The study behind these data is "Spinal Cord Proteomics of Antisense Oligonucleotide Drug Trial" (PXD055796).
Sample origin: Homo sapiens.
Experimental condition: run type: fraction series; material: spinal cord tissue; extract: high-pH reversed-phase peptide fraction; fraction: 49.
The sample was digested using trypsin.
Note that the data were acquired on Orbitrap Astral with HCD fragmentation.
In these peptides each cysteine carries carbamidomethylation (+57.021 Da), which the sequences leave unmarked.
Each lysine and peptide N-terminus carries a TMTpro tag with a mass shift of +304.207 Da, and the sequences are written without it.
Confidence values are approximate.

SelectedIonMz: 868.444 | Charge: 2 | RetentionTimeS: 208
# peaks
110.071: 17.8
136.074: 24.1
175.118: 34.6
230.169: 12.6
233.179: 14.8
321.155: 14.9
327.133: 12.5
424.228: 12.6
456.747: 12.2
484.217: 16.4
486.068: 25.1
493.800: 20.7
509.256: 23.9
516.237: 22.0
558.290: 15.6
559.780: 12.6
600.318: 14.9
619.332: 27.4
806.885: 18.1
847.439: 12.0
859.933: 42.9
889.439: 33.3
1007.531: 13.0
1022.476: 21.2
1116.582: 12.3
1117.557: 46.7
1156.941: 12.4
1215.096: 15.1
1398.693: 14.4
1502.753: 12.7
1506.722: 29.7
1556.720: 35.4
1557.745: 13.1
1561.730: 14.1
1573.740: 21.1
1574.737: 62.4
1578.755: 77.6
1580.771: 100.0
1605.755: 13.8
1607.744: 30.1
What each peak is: imm. Y (136.07) | y1 (175.12) | y2-NH3 (321.16) | y3-NH3 (484.22) | b3 (619.33) | b5 (847.44) | p-NH3 2+ (859.93) | y7 (889.44) | b8-H2O (1116.58) | y9 (1117.56) | b10 (1398.69) | b11 (1561.73)
Assignment: GQEVETSVTYYR
Certainty: 0.90
Runners-up: none found
Modifications: only the fixed ones
Molecular formula: C70[13C]7H119N17[15N]2O26
Calculated monoisotopic mass: 1734.8749 Da
Neutral mass: 1734.873 Da